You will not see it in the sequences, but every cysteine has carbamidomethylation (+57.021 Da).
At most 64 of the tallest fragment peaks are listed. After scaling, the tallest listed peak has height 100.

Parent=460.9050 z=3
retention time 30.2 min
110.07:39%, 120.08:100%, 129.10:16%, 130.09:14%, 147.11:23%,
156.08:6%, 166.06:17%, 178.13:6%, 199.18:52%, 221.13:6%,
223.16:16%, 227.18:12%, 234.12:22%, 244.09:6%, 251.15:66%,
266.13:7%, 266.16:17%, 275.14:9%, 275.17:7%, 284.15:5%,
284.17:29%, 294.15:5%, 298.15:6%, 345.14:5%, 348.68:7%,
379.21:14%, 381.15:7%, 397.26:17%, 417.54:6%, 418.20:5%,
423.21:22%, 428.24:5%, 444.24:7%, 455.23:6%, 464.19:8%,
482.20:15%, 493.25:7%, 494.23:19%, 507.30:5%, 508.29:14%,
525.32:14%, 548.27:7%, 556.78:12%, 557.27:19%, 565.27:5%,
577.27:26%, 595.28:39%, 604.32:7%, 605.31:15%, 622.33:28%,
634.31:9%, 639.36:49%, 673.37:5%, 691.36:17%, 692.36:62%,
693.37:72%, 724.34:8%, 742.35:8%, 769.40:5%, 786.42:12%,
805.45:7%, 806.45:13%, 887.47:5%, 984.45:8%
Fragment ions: y1 (147.11), y2 (284.17), y3 (397.26), y4 (525.32), y5 (639.36), y6 (786.42), y7 (887.47), y7++ (444.24), y10++ (634.31), y10+++ (423.21), b2 (251.15), b3 (379.21), b4 (494.23), b5 (595.28), b5++ (298.15), b6 (742.35), b8 (984.45), y1-H2O (129.10), y1-NH3 (130.09), y2-H2O (266.16), y4-H2O (507.30), y4-NH3 (508.29), y5-NH3 (622.33), y6-NH3 (769.40), y9-H2O++ (556.78), y9-NH3++ (557.27), b5-H2O (577.27), b6-H2O (724.34), a2 (223.16), prec-NH3+++ (455.23), int(QD) (244.09), int(HQ) (266.13), int(QDT) (345.14), int(HQD) (381.15), int(HQDT) (482.20), int(NQLH) (493.25), imm. H (110.07), imm. F (120.08)
Call: LHQDTFNQLHK
Confidence in the match: 0.99
Could also be: none
Error: -1.0 ppm; Matched intensity: 65%; Source protein: Beta-galactosidase-1-like protein 3 (GLB1L3, Q8NCI6); Neutral mass: 1379.693 Da; Residues the ladder does not order: none

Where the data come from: The sample was taken from Homo sapiens. The proteins were cleaved with trypsin. Fragmentation: HCD.